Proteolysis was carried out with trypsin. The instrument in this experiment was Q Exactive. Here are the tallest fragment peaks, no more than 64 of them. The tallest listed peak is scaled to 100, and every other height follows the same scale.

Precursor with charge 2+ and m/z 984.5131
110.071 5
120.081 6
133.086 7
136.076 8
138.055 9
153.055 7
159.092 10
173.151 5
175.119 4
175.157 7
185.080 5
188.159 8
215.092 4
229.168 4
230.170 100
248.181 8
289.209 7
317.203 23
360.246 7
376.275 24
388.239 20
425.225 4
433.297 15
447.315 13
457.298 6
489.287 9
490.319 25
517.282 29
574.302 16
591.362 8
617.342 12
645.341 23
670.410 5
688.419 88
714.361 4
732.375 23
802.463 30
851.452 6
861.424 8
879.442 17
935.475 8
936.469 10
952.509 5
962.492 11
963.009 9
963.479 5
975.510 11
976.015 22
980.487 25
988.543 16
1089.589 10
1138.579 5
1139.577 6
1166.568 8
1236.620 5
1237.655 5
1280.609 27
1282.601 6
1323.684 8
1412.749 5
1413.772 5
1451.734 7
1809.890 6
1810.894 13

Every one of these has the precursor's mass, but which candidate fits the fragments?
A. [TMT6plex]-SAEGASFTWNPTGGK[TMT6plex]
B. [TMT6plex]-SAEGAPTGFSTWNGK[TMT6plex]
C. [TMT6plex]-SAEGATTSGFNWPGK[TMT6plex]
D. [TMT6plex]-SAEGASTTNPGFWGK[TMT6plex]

Candidate A. b and y ions matched to peaks: 19 for A, 9 for B, 10 for C and 10 for D.

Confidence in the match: confident, 99%
Identified fragments: y1 376.275; y2 433.297; y3 490.319; y4 591.362; y5 688.419; y6 802.463; y7 988.543; y8 1089.589; y10 1323.684; b1 317.203; b2 388.239; b3 517.282; b4 574.302; b5 645.341; b6 732.375; b7 879.442; b8 980.487; b9 1166.568; b10 1280.609; y5-H2O 670.410; b6-H2O 714.361; b7-H2O 861.424; a1 289.209; a2 360.246; a3 489.287; a5 617.342; a9 1138.579; prec-H2O++ 975.510; imm. F 120.081; imm. W 159.092; whole tag 230.170; prec-H2O++ M+1 976.015; a9 M+1 1139.577